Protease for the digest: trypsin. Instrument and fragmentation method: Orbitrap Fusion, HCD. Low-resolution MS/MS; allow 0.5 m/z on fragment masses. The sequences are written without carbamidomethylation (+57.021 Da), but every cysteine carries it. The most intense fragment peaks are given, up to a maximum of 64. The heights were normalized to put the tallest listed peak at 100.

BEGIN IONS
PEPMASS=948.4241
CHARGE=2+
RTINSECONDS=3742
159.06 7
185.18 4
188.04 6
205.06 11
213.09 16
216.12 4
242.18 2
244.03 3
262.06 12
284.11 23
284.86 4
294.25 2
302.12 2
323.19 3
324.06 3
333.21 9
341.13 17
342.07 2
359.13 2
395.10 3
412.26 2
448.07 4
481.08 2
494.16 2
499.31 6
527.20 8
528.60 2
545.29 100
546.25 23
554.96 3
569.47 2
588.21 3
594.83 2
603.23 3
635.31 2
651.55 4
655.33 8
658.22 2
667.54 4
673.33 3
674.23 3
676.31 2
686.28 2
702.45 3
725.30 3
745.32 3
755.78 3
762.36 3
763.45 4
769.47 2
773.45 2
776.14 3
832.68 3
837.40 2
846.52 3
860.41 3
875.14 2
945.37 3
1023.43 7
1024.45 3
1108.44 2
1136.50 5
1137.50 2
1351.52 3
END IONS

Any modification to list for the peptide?
No, none to report.

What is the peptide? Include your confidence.
ASTEAERDYLSQPDAGW, very high

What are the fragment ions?
y1-NH3 = 188.04, y1 = 205.06, b3-H2O = 242.18, y2-H2O = 244.03, y2 = 262.06, y3 = 333.21, y4 = 448.07, y5-H2O = 527.20, y5 = 545.29, y5 isotope = 546.25, y6-H2O = 655.33, y6 = 673.33, b7 = 745.32, b8 = 860.41, b9 = 1023.43, b9 isotope = 1024.45, b10 = 1136.50, b10 isotope = 1137.50, b12 = 1351.52